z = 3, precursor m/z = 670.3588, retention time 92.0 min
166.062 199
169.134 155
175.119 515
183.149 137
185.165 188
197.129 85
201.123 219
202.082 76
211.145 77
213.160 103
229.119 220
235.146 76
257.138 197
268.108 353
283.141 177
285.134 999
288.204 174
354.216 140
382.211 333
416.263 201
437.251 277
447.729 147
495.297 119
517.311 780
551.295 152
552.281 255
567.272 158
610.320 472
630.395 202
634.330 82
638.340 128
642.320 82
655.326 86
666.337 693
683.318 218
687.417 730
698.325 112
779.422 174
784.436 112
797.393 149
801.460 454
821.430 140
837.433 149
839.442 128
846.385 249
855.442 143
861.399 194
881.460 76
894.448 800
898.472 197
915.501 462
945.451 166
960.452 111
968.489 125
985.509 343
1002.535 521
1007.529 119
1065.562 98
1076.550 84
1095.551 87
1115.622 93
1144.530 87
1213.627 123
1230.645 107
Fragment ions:
m/z 175.119: y1 +R
m/z 288.204: y2 +L
m/z 416.263: y3 +Q
m/z 517.311: y4 +T
m/z 630.395: y5 +L
m/z 687.417: y6 +G
m/z 801.460: y7 +N
m/z 915.501: y8 +N
m/z 1002.535: y9 +S
m/z 1115.622: y10 +L
m/z 1230.645: y11 +D
m/z 285.134: b2 +FH
m/z 567.272: b6
m/z 666.337: b7 +V
m/z 779.422: b8 +L
m/z 894.448: b9 +D
m/z 447.729: b9^2
m/z 1007.529: b10 +L
m/z 784.436: y7-17
m/z 898.472: y8-17
m/z 985.509: y9-17
m/z 1213.627: y11-17
m/z 1076.550: b11-18
m/z 257.138: a2
m/z 638.340: a7
m/z 201.123: internal LS
m/z 202.082: internal SN
m/z 229.119: internal LD
m/z 283.141: internal PAGG
m/z 382.211: internal PAGGV
m/z 495.297: internal PAGGVL
Best match: FHPAGGVLDLSNNGLTQLR, 99%
Modified residues: none
Elemental formula: C88H141N27O27
Monoisotopic mass: 2008.0490 Da
Precursor error: +2.8 ppm
Matched intensity: 65%
Bond coverage: 14 of 18
Protein: Uncharacterized protein (A0A8R1WG48)
Species: Bombyx mori
Order not shown by the fragments: F1-H2, P3-G6
Likely interfering peptide: IVSMHALSPIVYM(ox)NYVR/3 at m/z 670.35, with b2 213.160, y3 437.251, y4 551.295, b8 839.442, y6 861.399

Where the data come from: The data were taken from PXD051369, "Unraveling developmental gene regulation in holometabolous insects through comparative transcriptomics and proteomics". Derived from Bombyx mori. Recorded for this sample: material: whole animal; time: egg, freshly laid (white); stage: egg. Enzyme: trypsin. MS instrument: Orbitrap Exploris 480 | fragmentation: HCD.